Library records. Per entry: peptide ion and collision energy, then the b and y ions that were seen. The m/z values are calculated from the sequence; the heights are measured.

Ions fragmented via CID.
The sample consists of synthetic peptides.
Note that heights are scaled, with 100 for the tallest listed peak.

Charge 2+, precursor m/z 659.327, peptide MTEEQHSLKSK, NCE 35
233.095	8	b2
234.145	30	y2
362.138	22	b3
414.240	5	y7(2+)
475.324	30	y4
478.711	16	b8(2+)
491.181	14	b4
542.758	11	b9(2+)
543.283	43	y9(2+)
562.356	46	y5
586.274	57	b10(2+)
593.807	78	y10(2+)
619.239	22	b5
699.415	54	y6
756.298	43	b6
827.473	32	y7
843.330	27	b7
956.414	100	b8
1084.509	65	b9
1085.559	51	y9
1171.541	24	b10
1186.606	11	y10

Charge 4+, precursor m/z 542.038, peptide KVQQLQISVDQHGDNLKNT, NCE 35
228.171	1	b2
242.648	3	b4(2+)
299.190	4	b5(2+)
300.151	2	y8(3+)
356.229	5	b3
363.219	24	b6(2+)
414.202	2	y11(3+)
419.761	11	b7(2+)
443.213	16	y12(3+)
449.723	2	y8(2+)
463.277	9	b8(2+)
468.925	1	b12(3+)
475.287	2	y4
480.907	24	y13(3+)
484.288	10	b4
512.811	2	b9(2+)
513.752	4	y9(2+)
523.594	5	y14(3+)
526.274	1	b14(3+)
561.288	5	y15(3+)
564.288	1	b15(3+)
570.325	2	b10(2+)
571.265	16	y10(2+)
597.372	10	b5
603.974	6	y16(3+)
620.799	18	y11(2+)
646.661	3	y17(3+)
664.315	100	y12(2+)
720.857	85	y13(2+)
725.430	21	b6
784.887	11	y14(2+)
838.515	5	b7

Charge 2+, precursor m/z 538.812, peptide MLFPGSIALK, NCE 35
245.132	38	b2
260.197	2	y2
331.234	2	y3
343.216	2	y7(2+)
392.200	46	b3
416.750	48	y8(2+)
444.318	2	y4
473.292	4	y9(2+)
489.253	3	b4
531.350	1	y5
588.372	3	y6
685.424	100	y7
817.428	2	b8
832.493	62	y8
930.512	3	b9
945.577	5	y9

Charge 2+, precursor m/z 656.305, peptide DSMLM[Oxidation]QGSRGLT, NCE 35
334.107	2	b3
446.272	3	y4
447.191	2	b4
489.755	2	y9(2+)
511.723	2	b9(2+)
533.304	2	y5
540.234	26	b10(2+)
555.276	4	y10(2+)
590.326	6	y6
594.226	4	b5
596.776	100	b11(2+)
598.792	16	y11(2+)
718.384	4	y7
722.285	4	b6
779.306	1	b7
865.420	5	y8
866.338	3	b8
978.504	2	y9
1022.439	8	b9
1079.461	11	b10
1192.545	2	b11

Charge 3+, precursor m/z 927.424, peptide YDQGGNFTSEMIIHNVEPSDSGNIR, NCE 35
279.098	2	b2
407.156	5	b3
423.209	10	y8(2+)
459.267	1	y4
464.178	3	b4
487.731	3	y9(2+)
546.299	17	y5
594.286	2	y11(2+)
635.242	4	b6
661.326	3	y6
662.816	17	y12(2+)
719.358	17	y13(2+)
748.358	9	y7
775.900	19	y14(2+)
782.310	7	b7
797.354	5	b14(2+)
841.420	22	y15(2+)
845.411	88	y8
854.375	6	b15(2+)
883.358	11	b8
903.909	11	b16(2+)
905.941	29	y16(2+)
949.457	34	y17(2+)
968.431	31	b17(2+)
970.390	5	b9
974.454	41	y9
999.981	63	y18(2+)
1060.473	2	b19(2+)
1073.522	47	y10
1099.433	2	b10
1117.987	11	b20(2+)
1130.537	27	y20(2+)
1159.047	33	y21(2+)
1161.503	2	b21(2+)
1187.565	100	y11
1190.013	2	b22(2+)
1230.473	3	b11
1251.588	10	y23(2+)
1309.101	2	y24(2+)
1324.624	4	y12
1343.557	3	b12
1437.708	1	y13
1456.641	1	b13

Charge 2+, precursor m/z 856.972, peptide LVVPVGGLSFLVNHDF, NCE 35
312.228	2	b3
532.215	3	y4
631.283	3	y5
701.362	100	y13(2+)
735.476	2	b8
744.367	3	y6
750.896	20	y14(2+)
774.433	2	b15(2+)
822.508	1	b9
891.436	3	y7
969.577	1	b10
978.468	6	y8
1082.661	2	b11
1091.552	1	y9
1148.573	4	y10
1181.729	2	b12
1205.595	9	y11
1304.663	1	y12
1401.716	24	y13
1500.785	2	y14

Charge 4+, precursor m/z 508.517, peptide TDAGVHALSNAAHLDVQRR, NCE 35
217.082	6	b2
279.677	5	y4(2+)
393.733	1	y6(2+)
422.894	1	y11(3+)
444.209	1	b5
462.262	3	y7(2+)
483.736	1	b10(2+)
484.267	2	y13(3+)
491.908	1	b15(3+)
497.781	4	y8(2+)
529.954	11	y14(3+)
533.299	2	y9(2+)
562.976	3	y15(3+)
581.984	16	y16(3+)
590.321	2	y10(2+)
605.663	100	y17(3+)
633.837	7	y11(2+)
644.005	24	y18(3+)
690.379	4	y12(2+)
725.897	4	y13(2+)
737.358	2	b15(2+)
794.427	1	y14(2+)

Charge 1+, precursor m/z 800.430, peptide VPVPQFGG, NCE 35
505.241	100	y5
521.308	5	b5
604.309	11	y6
668.377	17	b6
701.362	9	y7
725.398	9	b7

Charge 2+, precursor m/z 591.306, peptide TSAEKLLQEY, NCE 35
182.081	21	y1
189.087	8	b2
260.124	2	b3
311.124	22	y2
389.167	15	b4
436.248	6	b8(2+)
439.182	38	y3
497.266	11	y8(2+)
500.769	83	b9(2+)
517.262	15	b5
540.782	5	y9(2+)
552.266	18	y4
630.346	23	b6
665.350	16	y5
743.430	84	b7
793.445	17	y6
871.488	100	b8
922.488	15	y7
993.525	39	y8
1000.531	48	b9
1080.557	1	y9

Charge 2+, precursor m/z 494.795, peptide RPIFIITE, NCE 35
148.060	10	y1
249.108	63	y2
254.161	4	b2
314.202	3	b5(2+)
362.192	15	y3
367.245	4	b3
370.745	7	b6(2+)
421.268	54	b7(2+)
475.276	6	y4
514.314	9	b4
622.345	5	y5
627.398	28	b5
735.429	2	y6
740.482	100	b6
841.529	36	b7

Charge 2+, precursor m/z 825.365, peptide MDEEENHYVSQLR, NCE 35
247.075	2	b2
288.203	4	y2
376.117	5	b3
416.262	7	y3
451.746	2	y7(2+)
503.294	79	y4
505.160	6	b4
508.767	7	y8(2+)
573.289	5	y9(2+)
574.222	3	b9(2+)
602.362	64	y5
617.738	2	b10(2+)
634.202	5	b5
637.810	16	y10(2+)
681.767	2	b11(2+)
702.331	100	y11(2+)
738.309	2	b12(2+)
748.245	5	b6
759.845	17	y12(2+)
765.425	99	y6
885.304	32	b7
902.484	50	y7
1016.527	51	y8
1048.368	38	b8
1145.570	22	y9
1147.436	48	b9
1234.468	5	b10
1274.612	6	y10
1362.527	6	b11
1403.655	1	y11
1475.611	14	b12

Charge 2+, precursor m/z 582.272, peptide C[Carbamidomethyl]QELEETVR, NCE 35
175.119	5	y1
274.187	7	y2
289.096	31	b2
373.706	2	y6(2+)
375.235	20	y3
418.139	37	b3
502.256	3	y8(2+)
504.278	47	y4
531.223	15	b4
633.320	80	y5
660.266	10	b5
746.404	69	y6
789.308	5	b6
875.447	100	y7
890.356	3	b7
989.424	3	b8
1003.505	2	y8